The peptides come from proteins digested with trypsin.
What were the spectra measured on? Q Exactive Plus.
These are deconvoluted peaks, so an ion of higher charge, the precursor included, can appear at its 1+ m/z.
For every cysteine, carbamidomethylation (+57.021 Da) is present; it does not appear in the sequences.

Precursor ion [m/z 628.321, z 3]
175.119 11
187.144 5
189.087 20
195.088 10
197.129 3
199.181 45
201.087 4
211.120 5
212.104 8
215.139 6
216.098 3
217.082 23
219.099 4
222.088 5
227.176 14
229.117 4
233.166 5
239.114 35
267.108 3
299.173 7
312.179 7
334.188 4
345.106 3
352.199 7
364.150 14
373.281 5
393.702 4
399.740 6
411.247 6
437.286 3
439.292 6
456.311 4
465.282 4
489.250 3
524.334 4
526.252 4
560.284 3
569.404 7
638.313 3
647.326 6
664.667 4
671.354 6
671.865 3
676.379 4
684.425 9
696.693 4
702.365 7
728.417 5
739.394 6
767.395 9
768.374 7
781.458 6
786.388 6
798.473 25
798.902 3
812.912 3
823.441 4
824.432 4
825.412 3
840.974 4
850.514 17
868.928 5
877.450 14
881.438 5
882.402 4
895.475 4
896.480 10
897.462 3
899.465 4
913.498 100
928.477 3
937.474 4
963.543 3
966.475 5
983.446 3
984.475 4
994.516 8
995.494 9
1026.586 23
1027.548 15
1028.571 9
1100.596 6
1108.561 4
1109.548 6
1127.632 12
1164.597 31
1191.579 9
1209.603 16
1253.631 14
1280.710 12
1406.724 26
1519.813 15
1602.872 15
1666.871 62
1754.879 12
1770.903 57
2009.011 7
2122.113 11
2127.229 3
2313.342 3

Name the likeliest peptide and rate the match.
SEFLLEHGAIDM[+15.9949]IVHR (confidence 99%)

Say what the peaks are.
175.119 y1 | 312.179 y2 | 411.247 y3 | 524.334 y4 | 671.354 y5 | 786.388 y6 | 393.702 y6++ | 899.465 y7 | 1027.548 y9 | 1164.597 y10 | 647.326 y11++ | 1406.724 y12 | 1519.813 y13 | 1666.871 y14 | 217.082 b2 | 364.150 b3 | 984.475 b9 | 768.374 y6-H2O | 963.543 y9-CH4SO | 1100.596 y10-CH4SO | 638.313 y11-H2O++ | 1602.872 y14-CH4SO | 825.412 y14-NH3++ | 966.475 b9-H2O | 189.087 a2

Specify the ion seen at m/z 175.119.
m/z 175.119, ion y1, the last residue (R), charge 1+.

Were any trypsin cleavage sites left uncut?
Missed cleavages: none.

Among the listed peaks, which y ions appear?
y1, y2, y3, y4, y5, y6, y7, y9, y10, y11, y12, y13 and y14.

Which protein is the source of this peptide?
Acetyl-coenzyme A carboxylase carboxyl transferase subunit beta (accD, Q9HZA7), residues 252 to 267.